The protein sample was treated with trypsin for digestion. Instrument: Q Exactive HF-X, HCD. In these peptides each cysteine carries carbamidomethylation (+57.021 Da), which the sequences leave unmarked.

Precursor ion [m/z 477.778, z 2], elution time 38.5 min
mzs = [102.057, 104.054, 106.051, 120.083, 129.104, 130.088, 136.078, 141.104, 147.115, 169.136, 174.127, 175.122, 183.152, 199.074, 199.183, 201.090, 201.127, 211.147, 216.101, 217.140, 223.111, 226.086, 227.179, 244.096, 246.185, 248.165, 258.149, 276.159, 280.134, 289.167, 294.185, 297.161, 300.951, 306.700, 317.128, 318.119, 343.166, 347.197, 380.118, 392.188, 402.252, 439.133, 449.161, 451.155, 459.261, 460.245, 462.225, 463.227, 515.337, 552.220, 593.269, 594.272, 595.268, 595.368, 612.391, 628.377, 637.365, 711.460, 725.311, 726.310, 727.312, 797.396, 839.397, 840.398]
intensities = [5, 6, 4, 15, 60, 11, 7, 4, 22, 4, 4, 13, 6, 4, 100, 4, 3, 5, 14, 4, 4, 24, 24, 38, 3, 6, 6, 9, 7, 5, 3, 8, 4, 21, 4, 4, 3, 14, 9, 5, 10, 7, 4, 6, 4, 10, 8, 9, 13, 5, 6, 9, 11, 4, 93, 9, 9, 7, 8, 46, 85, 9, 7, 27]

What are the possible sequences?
{"ENVPLINR": "99%"}

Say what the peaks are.
612.391 is y5, 244.096 is b2, 226.086 is b2-18, 306.700 is y5(2+), 216.101 is a2, 515.337 is y4, 175.122 is y1, 402.252 is y3, 711.460 is y6, 102.057 is a1, 289.167 is y2, 595.368 is y5-17, 343.166 is b3

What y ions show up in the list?
y1, y2, y3, y4, y5 and y6.

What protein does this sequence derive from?
Bacteriocin immunity protein (MX635_10160, A0AAW8RCY6, Carnobacterium divergens), residues 40 to 47; it is shared, with other genes numbering 1.

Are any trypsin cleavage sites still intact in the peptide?
Count: 0.